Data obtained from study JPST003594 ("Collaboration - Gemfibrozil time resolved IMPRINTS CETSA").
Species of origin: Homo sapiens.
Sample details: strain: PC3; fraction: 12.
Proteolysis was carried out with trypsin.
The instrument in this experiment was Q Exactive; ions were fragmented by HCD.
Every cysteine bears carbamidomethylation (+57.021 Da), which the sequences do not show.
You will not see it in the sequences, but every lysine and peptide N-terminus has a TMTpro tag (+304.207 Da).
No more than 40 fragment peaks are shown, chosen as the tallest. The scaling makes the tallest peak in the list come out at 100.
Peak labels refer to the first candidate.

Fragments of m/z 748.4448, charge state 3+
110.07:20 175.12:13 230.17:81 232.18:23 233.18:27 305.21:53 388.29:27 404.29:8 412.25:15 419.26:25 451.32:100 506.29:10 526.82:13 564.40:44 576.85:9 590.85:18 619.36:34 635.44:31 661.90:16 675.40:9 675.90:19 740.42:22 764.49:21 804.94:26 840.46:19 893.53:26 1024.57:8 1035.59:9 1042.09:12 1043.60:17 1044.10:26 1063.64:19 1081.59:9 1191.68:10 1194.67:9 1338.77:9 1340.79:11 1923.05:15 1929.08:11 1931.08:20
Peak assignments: y1 +K = 451.32, y2 +L = 564.40, y3 +A = 635.44, y4 +E = 764.49, y5 +E = 893.53, y7 +GI = 1063.64, y8 +Q = 1191.68, b1 +N = 419.26, b2 +S = 506.29, b4 2+ +KN = 526.82, b5 2+ +Q = 590.85, b6 2+ +G = 619.36, b7 2+ +I = 675.90, b8 2+ +E = 740.42, b9 2+ +E = 804.94, b10 2+ +A = 840.46, tag ion = 305.21
Suggested sequence: NSKNQGIEEALK - 99%
Mods: only the fixed ones | Elemental formula: C79[13C]21H170N20[15N]6O30 | Precursor mass error: +1.0 ppm | Bonds covered: 10 of 11 | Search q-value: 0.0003 | Source protein: Vinculin (VCL, P18206) | Residues: 217-228 | Organism: Homo sapiens | Observed mass: 2242.313 Da | Residues the ladder does not order: K3-N4